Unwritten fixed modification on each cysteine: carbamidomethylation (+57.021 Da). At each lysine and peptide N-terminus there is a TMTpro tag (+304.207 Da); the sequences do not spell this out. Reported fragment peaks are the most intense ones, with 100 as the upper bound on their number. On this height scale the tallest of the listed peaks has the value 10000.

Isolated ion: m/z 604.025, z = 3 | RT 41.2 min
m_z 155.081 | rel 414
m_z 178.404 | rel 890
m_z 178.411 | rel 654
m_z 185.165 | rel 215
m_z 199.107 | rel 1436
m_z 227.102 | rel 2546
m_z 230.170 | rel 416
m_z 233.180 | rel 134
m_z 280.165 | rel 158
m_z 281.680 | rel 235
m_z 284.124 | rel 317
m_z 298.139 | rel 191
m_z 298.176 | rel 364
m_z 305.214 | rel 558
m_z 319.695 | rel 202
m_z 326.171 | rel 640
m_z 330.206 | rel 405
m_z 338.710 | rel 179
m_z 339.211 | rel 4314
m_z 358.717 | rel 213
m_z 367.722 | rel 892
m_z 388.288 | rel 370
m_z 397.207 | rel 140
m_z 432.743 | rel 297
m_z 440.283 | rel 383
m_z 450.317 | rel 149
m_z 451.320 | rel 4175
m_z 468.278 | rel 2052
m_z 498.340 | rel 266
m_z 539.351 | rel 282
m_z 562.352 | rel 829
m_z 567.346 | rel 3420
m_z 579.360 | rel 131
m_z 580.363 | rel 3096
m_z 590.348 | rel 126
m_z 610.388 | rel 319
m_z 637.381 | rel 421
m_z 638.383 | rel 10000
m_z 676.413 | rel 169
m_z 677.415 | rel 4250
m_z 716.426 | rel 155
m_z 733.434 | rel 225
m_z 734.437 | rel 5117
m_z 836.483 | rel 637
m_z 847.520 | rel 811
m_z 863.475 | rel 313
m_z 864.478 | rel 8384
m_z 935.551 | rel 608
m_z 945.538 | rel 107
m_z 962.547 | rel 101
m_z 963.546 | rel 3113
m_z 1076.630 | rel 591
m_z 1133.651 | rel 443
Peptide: YVAPEVLGPEK
Confidence: 99%
Mods: only the fixed ones
Chemical formula: C72[13C]14H138N14[15N]4O23
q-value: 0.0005
Cleavage: one end was not made by the enzyme
Identified fragments:
y1	451.320
y2	580.363
y3	677.415
y3²⁺	339.211
y4	734.437
y4²⁺	367.722
y5	847.520
b1	468.278
b2	567.346
b3	638.383
b5	864.478
b6	963.546
b7	1076.630
b8	1133.651
y2-H2O	562.352
y2-H2O²⁺	281.680
y3-H2O²⁺	330.206
y4-H2O	716.426
y4-H2O²⁺	358.717
b6-H2O	945.538
a1	440.283
a2	539.351
a3	610.388
a5	836.483
a6	935.551
int(GP)	155.081
int(PE-CO)	199.107
int(PE)	227.102
int(GPE)	284.124
int(APE)	298.139
int(PEV)	326.171
int(VAPE)	397.207
cleaved tag	305.214

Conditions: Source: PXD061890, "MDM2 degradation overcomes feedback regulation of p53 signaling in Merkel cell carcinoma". Source organism: Homo sapiens. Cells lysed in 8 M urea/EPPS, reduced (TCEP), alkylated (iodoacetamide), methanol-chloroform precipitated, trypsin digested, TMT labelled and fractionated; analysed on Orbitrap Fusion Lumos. The digestion used trypsin. Setup: Orbitrap Fusion Lumos, HCD.